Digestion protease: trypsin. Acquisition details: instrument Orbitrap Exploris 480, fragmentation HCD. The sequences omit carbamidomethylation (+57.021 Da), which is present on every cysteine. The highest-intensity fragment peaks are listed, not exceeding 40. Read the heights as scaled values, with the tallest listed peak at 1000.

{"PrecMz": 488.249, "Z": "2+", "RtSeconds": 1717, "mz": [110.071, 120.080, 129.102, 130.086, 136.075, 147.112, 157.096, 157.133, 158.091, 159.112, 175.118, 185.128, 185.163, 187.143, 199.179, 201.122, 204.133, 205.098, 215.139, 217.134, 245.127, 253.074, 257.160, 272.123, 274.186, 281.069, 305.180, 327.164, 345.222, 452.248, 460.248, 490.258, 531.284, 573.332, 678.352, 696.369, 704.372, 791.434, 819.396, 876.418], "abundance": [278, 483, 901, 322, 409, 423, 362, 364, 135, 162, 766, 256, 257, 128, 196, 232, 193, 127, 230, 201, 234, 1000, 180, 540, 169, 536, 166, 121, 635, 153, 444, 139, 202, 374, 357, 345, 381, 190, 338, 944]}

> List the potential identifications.
VGDMIDLGR
Reliability: 99%

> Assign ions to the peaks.
129.102 (a2), 157.096 (b2), 158.091 (y1-17), 175.118 (y1), 272.123 (b3), 345.222 (y3), 460.248 (y4), 573.332 (y5), 704.372 (y6), 819.396 (y7), 876.418 (y8)